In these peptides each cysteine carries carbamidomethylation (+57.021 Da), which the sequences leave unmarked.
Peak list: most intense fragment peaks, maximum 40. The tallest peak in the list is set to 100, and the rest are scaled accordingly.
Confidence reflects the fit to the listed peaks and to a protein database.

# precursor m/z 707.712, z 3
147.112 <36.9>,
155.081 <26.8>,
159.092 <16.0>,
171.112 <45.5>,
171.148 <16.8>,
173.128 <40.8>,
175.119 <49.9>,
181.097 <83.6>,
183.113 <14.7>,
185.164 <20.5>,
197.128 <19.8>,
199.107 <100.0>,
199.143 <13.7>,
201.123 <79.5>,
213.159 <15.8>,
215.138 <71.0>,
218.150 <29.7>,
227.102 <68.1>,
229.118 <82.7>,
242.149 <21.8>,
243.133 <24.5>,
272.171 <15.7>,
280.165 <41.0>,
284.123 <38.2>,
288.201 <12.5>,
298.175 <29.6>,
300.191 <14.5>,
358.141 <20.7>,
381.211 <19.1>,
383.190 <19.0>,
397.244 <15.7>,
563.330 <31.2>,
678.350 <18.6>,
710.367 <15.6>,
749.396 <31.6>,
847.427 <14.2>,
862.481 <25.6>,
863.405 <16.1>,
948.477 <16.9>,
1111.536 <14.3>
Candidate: LEPTVVLSK[Carbamyl]YTHTDIYAK, probability 35%; another sequence or form, probability 65%
Marked peaks:
  147.112 y1
  218.150 y2
  381.211 y3
  710.367 y6
  847.427 y7
  948.477 y8
  1111.536 y9
  243.133 b2
  201.123 y2-NH3
  215.138 a2
  280.165 internal PTV-H2O
  298.175 internal PTV
  300.191 internal TVV
  397.244 internal PTVV

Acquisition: Proteolytic enzyme: trypsin. Fragmentation: HCD.